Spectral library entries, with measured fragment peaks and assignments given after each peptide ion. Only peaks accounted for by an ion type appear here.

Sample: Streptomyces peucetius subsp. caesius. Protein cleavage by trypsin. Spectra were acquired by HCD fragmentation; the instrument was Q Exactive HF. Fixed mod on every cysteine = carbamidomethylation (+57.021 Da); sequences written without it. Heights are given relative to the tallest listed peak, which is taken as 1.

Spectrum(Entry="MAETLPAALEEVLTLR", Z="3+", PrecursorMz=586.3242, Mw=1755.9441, mz_values=np.array([859.490,730.438,601.400,502.334,175.119,240.134,389.249,972.569,546.262,215.138,203.084,528.252,288.203]), intensity_values=np.array([1.00,0.77,0.62,0.61,0.50,0.45,0.44,0.33,0.32,0.31,0.27,0.27,0.24]), ann=["y7","y6","y5","y4","y1","internal PAA","y3","y8","b5","internal TL","b2","b5-H2O","y2"])
Est. probability: 99%

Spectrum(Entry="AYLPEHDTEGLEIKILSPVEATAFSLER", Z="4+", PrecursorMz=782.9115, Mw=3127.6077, mz_values=np.array([651.347,722.384,504.277,823.431,235.109,1023.514,1468.695,894.469,1355.612,955.511,326.172,1226.565,417.248,442.305,946.496,1005.507,678.304,876.468,348.193,1053.559,304.163,911.982,1113.482,1006.498,855.442,413.204,229.119,633.333,1056.466,479.189,287.137,284.161,634.326,1201.621]), intensity_values=np.array([1.00,0.47,0.40,0.36,0.31,0.23,0.21,0.19,0.18,0.14,0.14,0.13,0.12,0.12,0.11,0.11,0.10,0.08,0.08,0.07,0.07,0.07,0.06,0.06,0.06,0.05,0.05,0.05,0.05,0.04,0.04,0.04,0.04,0.04]), ann=["y5","y6","y4","y7","b2","y9","b13","y8","b12","b17++","y5++","b11","y3","internal KILS","b17-H2O++","y9-H2O","b12++","y8-H2O","b3","b19++","y2","b16++","b10","y9-NH3","b15++","internal SPVE","internal VE","y5-H2O","b9","internal PEHD","y2-NH3","internal SPV","y5-NH3","y11-H2O"])
Est. probability: 99%

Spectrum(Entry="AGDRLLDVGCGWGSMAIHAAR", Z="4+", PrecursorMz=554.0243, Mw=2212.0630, mz_values=np.array([741.391,342.202,454.250,159.092,913.464,175.119,638.375,328.187,567.339,897.470,769.407,457.238,317.194,441.270,227.629,840.458,856.443,626.354,246.156,550.274,400.191]), intensity_values=np.array([1.00,0.78,0.63,0.60,0.51,0.48,0.39,0.36,0.30,0.26,0.25,0.22,0.22,0.17,0.16,0.15,0.15,0.13,0.12,0.12,0.11]), ann=["b7","internal LLD","y4","immonium W","y9","y1","y6","internal LDV","y5","b9","y7","y9++","y3","internal LLDV","y4++","b8","y8","b6","y2","y10++","b4"])
Est. probability: 99%

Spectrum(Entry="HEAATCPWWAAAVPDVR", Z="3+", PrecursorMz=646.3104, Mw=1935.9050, mz_values=np.array([274.187,159.092,175.120,798.449,670.255,727.411,656.376,953.396,256.145,486.270,984.528,284.139,267.108,213.088,197.130,469.246,143.118,585.336,409.185,169.134,158.093,249.099,214.118,171.113,313.189,510.231,338.149,143.082]), intensity_values=np.array([1.00,0.72,0.46,0.44,0.34,0.30,0.26,0.21,0.20,0.20,0.16,0.16,0.14,0.13,0.13,0.12,0.10,0.08,0.08,0.07,0.07,0.06,0.06,0.06,0.06,0.05,0.05,0.04]), ann=["y2","immonium W","y1","y8","b6","y7","y6","b8","internal PW-CO","y4","y9","internal PW","b2","internal PD","internal VP","y4-NH3","internal AV-CO","y5","b4","internal VP-CO","y1-NH3","b2-H2O","internal AAA","internal AV","internal AAAV","b5","b3","internal AA"])
Est. probability: 99%

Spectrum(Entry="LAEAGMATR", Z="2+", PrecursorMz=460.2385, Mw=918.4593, mz_values=np.array([86.097,157.134,185.129,535.267,606.303,735.346,347.205,175.119,806.383,201.087,295.141,173.092,102.055,314.171,104.053,276.167,717.333,478.245,272.124,183.077,155.082,330.179,259.139,112.087,158.093]), intensity_values=np.array([1.00,0.69,0.57,0.38,0.38,0.29,0.17,0.17,0.15,0.12,0.09,0.09,0.09,0.09,0.07,0.07,0.06,0.05,0.04,0.04,0.04,0.03,0.03,0.03,0.03]), ann=["immonium L/I","a2","b2","y5","y6","y7","y3","y1","y8","internal AE","y6-NH3++","internal AT","immonium E","b3","immonium M","y2","y7-H2O","y4","internal AEA","internal AE-H2O","internal AT-H2O","y3-NH3","y2-NH3","immonium R-NH3","y1-NH3"])
Est. probability: 99%